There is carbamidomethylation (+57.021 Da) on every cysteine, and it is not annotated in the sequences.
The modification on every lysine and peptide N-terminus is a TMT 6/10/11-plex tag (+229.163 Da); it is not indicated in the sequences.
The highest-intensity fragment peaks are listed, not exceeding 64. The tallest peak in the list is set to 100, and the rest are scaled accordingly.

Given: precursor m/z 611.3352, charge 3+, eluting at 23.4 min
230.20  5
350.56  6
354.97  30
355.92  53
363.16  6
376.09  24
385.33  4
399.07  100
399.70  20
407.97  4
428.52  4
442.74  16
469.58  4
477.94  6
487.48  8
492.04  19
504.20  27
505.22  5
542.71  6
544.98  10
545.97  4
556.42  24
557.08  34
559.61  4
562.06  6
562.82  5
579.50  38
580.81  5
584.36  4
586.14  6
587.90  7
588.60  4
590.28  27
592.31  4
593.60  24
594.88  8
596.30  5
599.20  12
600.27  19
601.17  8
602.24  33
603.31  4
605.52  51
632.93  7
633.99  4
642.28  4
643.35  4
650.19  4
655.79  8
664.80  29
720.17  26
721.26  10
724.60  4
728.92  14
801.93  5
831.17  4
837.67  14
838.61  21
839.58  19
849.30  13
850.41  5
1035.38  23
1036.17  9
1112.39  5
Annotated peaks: 399.07 is b5++, 605.52 is prec-H2O+++, 557.08 is b8++, 602.24 is y9-H2O++, 664.80 is b10++, 504.20 is y2+, 720.17 is y4+, 376.09 is y1+, 1035.38 is y7+, 492.04 is b7++, 600.27 is b9++, 442.74 is b6++, 728.92 is b11++, 849.30 is y5+, 721.26 is y4+ isotope, 850.41 is y5+ isotope, 505.22 is y2+ isotope, 1112.39 is b8+
Peptide: RPQAN[+0.9840]SVESEQK - 75%; else RPQ[+0.9840]ANSVESEQK - 20%
The doubt is over which residue is modified.

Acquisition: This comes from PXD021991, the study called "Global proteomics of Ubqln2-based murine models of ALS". The study covers Homo sapiens and Mus musculus. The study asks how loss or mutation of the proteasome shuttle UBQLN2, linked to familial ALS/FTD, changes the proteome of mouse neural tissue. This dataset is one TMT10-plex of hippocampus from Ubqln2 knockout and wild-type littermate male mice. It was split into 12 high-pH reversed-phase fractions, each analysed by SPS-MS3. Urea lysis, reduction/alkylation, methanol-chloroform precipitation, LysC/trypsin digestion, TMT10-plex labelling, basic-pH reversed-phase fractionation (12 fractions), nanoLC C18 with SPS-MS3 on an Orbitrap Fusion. Experimental condition: material: hippocampus; tmt channels: Ubqln2 knockout and wild type littermates mixed; method: TMT10-plex SPS-MS3, Orbitrap Fusion; fraction: 8. The proteins had been digested by trypsin. Frag. method: CID. MS2 resolution: low (0.5 m/z tolerance).